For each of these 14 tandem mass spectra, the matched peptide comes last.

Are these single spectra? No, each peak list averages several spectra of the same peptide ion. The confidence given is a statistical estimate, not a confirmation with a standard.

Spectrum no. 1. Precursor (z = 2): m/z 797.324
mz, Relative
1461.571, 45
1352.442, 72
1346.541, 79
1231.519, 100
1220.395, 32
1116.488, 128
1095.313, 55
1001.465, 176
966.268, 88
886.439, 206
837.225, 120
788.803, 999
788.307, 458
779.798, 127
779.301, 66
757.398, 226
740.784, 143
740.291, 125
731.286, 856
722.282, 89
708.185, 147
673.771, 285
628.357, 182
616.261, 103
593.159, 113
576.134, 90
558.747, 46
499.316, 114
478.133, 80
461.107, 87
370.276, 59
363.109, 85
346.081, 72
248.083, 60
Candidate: LKKEEEEDDDDDN, 0.99
Modified residues: none
Monoisotopic mass: 1592.6326 Da
Cleavages seen: 11 of 12
Annotated peaks: precursor-17^2 (788.803), b12^2 (731.286), precursor-18^2 (788.307), b11^2 (673.771), b6 (757.398), b7 (886.439), b5 (628.357), b8 (1001.465), y6 (708.185), b9 (1116.488), y7 (837.225), b4 (499.316), y5 (593.159), b10^2 (616.261), b10 (1231.519), y5-17 (576.134), b12-18^2 (722.282), y8 (966.268), y4-17 (461.107), y3 (363.109), y4 (478.133), b11 (1346.541), y11 (1352.442), y3-17 (346.081), y2 (248.083), b3 (370.276), y9 (1095.313), b9^2 (558.747), b12 (1461.571)

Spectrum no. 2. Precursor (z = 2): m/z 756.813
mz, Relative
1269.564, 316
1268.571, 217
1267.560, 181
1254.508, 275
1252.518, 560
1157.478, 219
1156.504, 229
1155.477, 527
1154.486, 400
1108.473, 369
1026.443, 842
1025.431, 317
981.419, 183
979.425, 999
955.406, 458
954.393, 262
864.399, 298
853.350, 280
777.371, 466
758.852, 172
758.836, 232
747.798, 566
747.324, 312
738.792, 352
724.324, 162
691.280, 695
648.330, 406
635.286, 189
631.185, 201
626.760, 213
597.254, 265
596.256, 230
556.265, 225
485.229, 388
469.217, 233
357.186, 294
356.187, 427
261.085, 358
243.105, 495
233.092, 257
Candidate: MEGSEDSEEQLMK, 0.99
Modified residues: none
Monoisotopic mass: 1511.6120 Da
Cleavages seen: 7 of 12
Annotated peaks: y8 (979.425), y12^2 (691.280), precursor-18^2 (747.798), y11 (1252.518), y6 (777.371), y5 (648.330), y9 (1108.473), b2 (261.085), y7 (864.399), a2 (233.092), y11^2 (626.760), b6-18 (631.185)

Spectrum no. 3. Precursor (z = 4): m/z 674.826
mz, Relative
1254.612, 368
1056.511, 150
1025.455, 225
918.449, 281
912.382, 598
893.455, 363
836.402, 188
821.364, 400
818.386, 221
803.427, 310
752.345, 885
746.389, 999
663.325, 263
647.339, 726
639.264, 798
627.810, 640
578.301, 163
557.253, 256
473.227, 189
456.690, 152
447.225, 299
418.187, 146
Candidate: N[Deamidated]AHLSDIC[Carbamidomethyl]ISTSAAPTYFPAHFFK, 0.90
Modified residues: deamidation on N1 and carbamidomethylation on C8
Monoisotopic mass: 2695.2741 Da
Cleavages seen: 10 of 23
Annotated peaks: y6 (746.389), b7 (752.345), b6 (639.264), y10^2 (627.810), b8 (912.382), y10 (1254.612), y7 (893.455), y7^2 (447.225), y11^2 (663.325), b9 (1025.455), y15^2 (836.402), y4 (578.301), b8^2 (456.690), y8 (1056.511)

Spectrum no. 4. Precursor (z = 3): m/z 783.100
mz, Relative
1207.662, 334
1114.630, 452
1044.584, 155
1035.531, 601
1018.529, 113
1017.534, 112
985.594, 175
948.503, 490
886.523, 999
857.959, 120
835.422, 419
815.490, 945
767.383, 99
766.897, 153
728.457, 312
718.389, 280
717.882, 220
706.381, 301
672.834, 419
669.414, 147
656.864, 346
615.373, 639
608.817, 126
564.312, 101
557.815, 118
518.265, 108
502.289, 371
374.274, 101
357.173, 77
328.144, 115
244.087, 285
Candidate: LPQPGAAAELSPTEVASILEVVR, 0.99
Modified residues: none
Monoisotopic mass: 2346.2795 Da
Cleavages seen: 12 of 22
Annotated peaks: y8 (886.523), y7 (815.490), y5 (615.373), b11 (1035.531), b10 (948.503), y10 (1114.630), b9 (835.422), y4 (502.289), y12^2 (656.864), y6 (728.457), b8 (706.381), y9 (985.594), y10^2 (557.815), internal PTE (328.144), b11-18 isotope (1018.529), b11-18 (1017.534), b6 (564.312)

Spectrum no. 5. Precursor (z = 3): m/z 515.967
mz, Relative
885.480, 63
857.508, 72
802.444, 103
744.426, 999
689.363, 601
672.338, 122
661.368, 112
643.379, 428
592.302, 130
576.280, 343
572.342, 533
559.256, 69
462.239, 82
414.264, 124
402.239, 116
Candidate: PNHINLITAGLLNR, 0.99
Modified residues: none
Monoisotopic mass: 1544.8787 Da
Cleavages seen: 7 of 13
Annotated peaks: y7 (744.426), b6 (689.363), y5 (572.342), y6 (643.379), b5 (576.280), b6-17 (672.338), y3 (402.239), a6 (661.368), b7 (802.444), b4 (462.239), y8 (857.508), b5-17 (559.256), b8-18 (885.480)

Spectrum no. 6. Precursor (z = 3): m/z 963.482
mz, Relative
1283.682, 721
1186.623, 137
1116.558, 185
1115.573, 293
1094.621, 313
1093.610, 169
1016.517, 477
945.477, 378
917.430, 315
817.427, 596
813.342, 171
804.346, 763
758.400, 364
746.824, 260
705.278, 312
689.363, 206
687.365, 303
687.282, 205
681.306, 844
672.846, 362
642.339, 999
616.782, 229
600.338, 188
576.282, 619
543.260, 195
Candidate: M[Oxidation]AENATAVLSVEEMLPAVAQGAIGIAC[Carbamidomethyl]R, 0.90
Modified residues: oxidation on M1 and carbamidomethylation on C27
Monoisotopic mass: 2887.4242 Da
Cleavages seen: 11 of 27
Annotated peaks: y13^2 (642.339), b8 (804.346), y13 (1283.682), y5 (576.282), y8 (817.427), y10 (1016.517), y9 (945.477), b9 (917.430), b7 (705.278), y11 (1115.573), y6 (689.363), b7-18 (687.282), y11 isotope (1116.558), y12 (1186.623)

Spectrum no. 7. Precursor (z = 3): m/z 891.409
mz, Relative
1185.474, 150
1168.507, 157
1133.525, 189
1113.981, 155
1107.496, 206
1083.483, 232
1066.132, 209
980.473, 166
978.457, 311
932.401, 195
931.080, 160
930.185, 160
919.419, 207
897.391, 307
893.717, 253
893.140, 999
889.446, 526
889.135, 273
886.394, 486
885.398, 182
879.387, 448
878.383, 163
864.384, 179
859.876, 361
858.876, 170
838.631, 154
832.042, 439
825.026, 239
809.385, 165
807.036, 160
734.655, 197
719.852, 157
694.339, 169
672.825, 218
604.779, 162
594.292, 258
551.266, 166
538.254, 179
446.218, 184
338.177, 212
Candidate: LSHAELTHPDELDEEFDTFPSSR, 0.90
Modified residues: none
Monoisotopic mass: 2671.2038 Da
Cleavages seen: 8 of 22
Annotated peaks: b8 (889.446), b10-18 (1083.483), b3 (338.177), b16^2 (932.401), y4 (446.218), precursor-18^3 (885.398), b5 (538.254), b15^2 (858.876), y6 (694.339), b10^2 (551.266), y7 (809.385), b19^2 (1113.981)

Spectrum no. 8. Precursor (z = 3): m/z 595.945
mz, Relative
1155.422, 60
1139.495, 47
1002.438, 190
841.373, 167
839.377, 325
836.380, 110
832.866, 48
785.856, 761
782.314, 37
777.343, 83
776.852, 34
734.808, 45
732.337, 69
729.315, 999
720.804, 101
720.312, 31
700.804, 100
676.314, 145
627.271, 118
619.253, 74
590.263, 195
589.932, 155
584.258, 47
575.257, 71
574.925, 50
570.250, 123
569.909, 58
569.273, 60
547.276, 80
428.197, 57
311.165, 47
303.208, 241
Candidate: NTLGFNHYYEEDKR, 0.99
Modified residues: none
Monoisotopic mass: 1784.8118 Da
Cleavages seen: 11 of 13
Annotated peaks: y11^2 (729.315), y12^2 (785.856), y6 (839.377), y2 (303.208), precursor-17^3 (590.263), y7 (1002.438), precursor-18^3 (589.932), y5 (676.314), y8^2 (570.250), y9^2 (627.271), y13^2 (836.380), y11-17^2 (720.804), y10^2 (700.804), y12-17^2 (777.343), y4 (547.276), y8 (1139.495), b3-18 (311.165), y12-18^2 (776.852), y11-18^2 (720.312)

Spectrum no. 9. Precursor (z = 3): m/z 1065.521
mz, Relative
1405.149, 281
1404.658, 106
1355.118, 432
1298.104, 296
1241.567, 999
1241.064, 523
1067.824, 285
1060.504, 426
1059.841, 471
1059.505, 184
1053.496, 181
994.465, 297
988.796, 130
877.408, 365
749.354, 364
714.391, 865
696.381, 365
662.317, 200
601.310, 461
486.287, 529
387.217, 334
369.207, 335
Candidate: LTTAVDLPTEFVHEYITNC[Carbamidomethyl]IQSC[Carbamidomethyl]QNIK, 0.90
Modified residues: carbamidomethylation on C19 and carbamidomethylation on C23
Monoisotopic mass: 3193.5424 Da
Cleavages seen: 7 of 26
Annotated peaks: y20^2 isotope (1241.567), b7 (714.391), b5 (486.287), y20^2 (1241.064), precursor-17^3 (1059.841), b6 (601.310), y22^2 (1355.118), y7 (877.408), b7-18 (696.381), y6 (749.354), b4-18 (369.207), b4 (387.217), y23^2 isotope (1405.149), y5 (662.317), precursor-18^3 (1059.505), y23^2 (1404.658)

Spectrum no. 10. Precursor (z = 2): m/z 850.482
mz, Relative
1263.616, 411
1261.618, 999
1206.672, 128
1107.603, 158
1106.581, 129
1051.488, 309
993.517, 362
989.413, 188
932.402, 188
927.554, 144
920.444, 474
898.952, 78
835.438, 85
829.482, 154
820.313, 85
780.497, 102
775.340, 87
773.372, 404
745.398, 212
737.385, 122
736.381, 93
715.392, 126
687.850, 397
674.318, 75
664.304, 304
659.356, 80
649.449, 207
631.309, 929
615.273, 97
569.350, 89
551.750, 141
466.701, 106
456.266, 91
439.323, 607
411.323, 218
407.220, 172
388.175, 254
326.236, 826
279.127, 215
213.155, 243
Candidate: LVLLPLMFDQGLNAR, 0.90
Modified residues: none
Monoisotopic mass: 1698.9491 Da
Cleavages seen: 6 of 14
Annotated peaks: y11 (1261.618), y11^2 (631.309), b3 (326.236), b4 (439.323), y8 (920.444), y7 (773.372), y12^2 (687.850), y9 (1051.488), b2 (213.155), a4 (411.323), b6 (649.449), b8 (927.554), b7 (780.497)

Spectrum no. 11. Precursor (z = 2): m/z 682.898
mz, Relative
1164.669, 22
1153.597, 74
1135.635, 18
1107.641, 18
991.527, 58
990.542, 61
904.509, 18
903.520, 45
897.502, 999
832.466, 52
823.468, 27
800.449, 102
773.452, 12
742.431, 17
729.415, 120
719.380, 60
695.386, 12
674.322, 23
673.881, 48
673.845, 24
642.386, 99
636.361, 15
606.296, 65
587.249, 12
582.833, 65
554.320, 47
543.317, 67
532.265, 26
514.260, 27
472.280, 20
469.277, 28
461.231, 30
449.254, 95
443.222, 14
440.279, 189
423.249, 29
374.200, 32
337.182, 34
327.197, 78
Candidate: LSGPIPASVASLPR, 0.99
Modified residues: none
Monoisotopic mass: 1363.7823 Da
Cleavages seen: 8 of 13
Annotated peaks: y9 (897.502), y7 (729.415), y8 (800.449), y6 (642.386), y9^2 (449.254), y5 (543.317), y12^2 (582.833), precursor-18^2 (673.881), y11^2 (554.320), b4-18 (337.182), y12 (1164.669), y4 (472.280), y11 (1107.641), b7 (636.361)

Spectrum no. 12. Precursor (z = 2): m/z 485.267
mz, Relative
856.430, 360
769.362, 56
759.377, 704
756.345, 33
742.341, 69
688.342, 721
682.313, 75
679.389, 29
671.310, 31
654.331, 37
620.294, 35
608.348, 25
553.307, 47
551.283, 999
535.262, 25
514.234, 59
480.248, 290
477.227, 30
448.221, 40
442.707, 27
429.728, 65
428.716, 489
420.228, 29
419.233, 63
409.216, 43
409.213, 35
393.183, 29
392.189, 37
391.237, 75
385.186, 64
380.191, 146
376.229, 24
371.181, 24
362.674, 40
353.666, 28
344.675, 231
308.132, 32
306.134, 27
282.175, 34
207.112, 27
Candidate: LPAHAAAYR, 0.99
Modified residues: none
Monoisotopic mass: 968.5192 Da
Cleavages seen: 6 of 8
Annotated peaks: y5 (551.283), y6 (688.342), y7 (759.377), y8^2 (428.716), y8 (856.430), y4 (480.248), y6^2 (344.675), y7^2 (380.191), a4 (391.237), y7-17 (742.341), b4 (419.233), y3 (409.216), internal PAHAA (448.221), y3-17 (392.189), b3 (282.175), y6-17 (671.310), internal AAY (306.134)

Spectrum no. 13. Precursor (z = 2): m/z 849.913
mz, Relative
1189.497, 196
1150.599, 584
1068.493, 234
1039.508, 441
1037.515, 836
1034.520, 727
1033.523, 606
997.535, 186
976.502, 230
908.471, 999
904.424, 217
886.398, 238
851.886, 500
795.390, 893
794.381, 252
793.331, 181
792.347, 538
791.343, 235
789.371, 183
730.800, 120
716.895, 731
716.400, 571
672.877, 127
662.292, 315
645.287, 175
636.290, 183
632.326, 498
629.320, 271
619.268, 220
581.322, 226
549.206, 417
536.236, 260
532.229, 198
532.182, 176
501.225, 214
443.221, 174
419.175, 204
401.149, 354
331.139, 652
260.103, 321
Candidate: MQASMLEIYNETIR, 0.99
Modified residues: none
Monoisotopic mass: 1697.8117 Da
Cleavages seen: 7 of 13
Annotated peaks: y7 (908.471), y6 (795.390), y8 (1037.515), b3 (331.139), y9 (1150.599), y5 (632.326), b5 (549.206), b4-17 (401.149), b2 (260.103), b6 (662.292), b8-18 (886.398), b7 (791.343), b8 (904.424), b5-17 (532.182)

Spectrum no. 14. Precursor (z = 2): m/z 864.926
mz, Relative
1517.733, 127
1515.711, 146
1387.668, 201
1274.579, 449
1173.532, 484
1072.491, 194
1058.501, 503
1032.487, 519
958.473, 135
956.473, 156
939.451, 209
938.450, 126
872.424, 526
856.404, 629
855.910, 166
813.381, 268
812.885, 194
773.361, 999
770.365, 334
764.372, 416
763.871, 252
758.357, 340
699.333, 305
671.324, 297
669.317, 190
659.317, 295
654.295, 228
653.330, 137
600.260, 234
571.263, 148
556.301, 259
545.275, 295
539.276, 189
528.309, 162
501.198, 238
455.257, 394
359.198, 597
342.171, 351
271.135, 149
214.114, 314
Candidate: NVGALTDWVNNWRPS, 0.99
Modified residues: none
Monoisotopic mass: 1727.8380 Da
Cleavages seen: 12 of 14
Annotated peaks: y6 (773.361), precursor-17^2 (856.404), y3 (359.198), y7 (872.424), y8 (1058.501), y9 (1173.532), y10 (1274.579), b13^2 isotope (764.372), b5 (455.257), b4 (342.171), y13^2 (758.357), b2 (214.114), b7 (671.324), y5 (659.317), y4 (545.275), b6 (556.301), b13^2 (763.871), b7-17 (654.295), b9-17 (939.451), y11 (1387.668), b6-17 (539.276), precursor-18^2 (855.910), a6 (528.309), b9 (956.473), b3 (271.135), internal NNWR (571.263), y13 (1515.711), b9-18 (938.450)

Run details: The material is from Zea mays. Fragmentation mode: CID.